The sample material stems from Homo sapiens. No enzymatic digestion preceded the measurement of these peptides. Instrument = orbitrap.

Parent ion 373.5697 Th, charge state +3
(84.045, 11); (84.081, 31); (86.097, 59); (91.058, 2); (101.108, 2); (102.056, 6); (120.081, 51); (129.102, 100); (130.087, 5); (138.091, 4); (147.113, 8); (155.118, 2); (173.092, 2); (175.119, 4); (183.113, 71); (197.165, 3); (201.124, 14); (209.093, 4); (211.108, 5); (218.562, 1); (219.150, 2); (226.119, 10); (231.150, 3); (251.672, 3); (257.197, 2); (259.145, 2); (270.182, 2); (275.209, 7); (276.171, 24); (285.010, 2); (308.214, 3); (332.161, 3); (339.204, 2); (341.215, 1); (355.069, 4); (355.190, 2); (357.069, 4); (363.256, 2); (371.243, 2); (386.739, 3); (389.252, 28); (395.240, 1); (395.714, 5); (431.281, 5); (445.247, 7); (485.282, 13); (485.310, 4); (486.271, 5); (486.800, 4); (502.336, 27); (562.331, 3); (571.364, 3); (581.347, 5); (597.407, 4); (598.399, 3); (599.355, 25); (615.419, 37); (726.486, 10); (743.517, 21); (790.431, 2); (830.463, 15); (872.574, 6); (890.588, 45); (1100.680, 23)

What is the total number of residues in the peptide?
The peptide has 9 residues.

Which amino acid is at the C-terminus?
K, lysine.

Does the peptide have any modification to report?
No, there is none to report.

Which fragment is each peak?
147.11 [y1], 275.21 [y2], 389.25 [y3], 502.34 [y4], 251.67 [y4++], 615.42 [y5], 308.21 [y5++], 743.52 [y6], 890.59 [y7], 486.80 [b8++], 129.10 [y1-H2O], 130.09 [y1-NH3], 257.20 [y2-H2O], 371.24 [y3-H2O], 485.31 [y4-NH3], 598.40 [y5-NH3], 726.49 [y6-NH3], 211.11 [b2-H2O], 486.27 [b4-H2O], 599.36 [b5-H2O], 102.06 [a1], 201.12 [a2], 276.17 [int FK], 84.05 [imm. E-H2O], 84.08 [imm. K-NH3], 86.10 [imm. L/I], 101.11 [imm. K], 120.08 [imm. F]

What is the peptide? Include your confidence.
  EVFKILNKK | high

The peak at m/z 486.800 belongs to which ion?
That's b8++ at m/z 486.800, in other words the first 8 residues (EVFKILNK), charge 2+.

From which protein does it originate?
Thyroid transcription factor 1-associated protein 26 (CCDC59, Q9P031), residues 210 to 218.

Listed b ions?
b8.

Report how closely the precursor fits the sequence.
Calculated m/z: 373.5693; error: +1.2 ppm.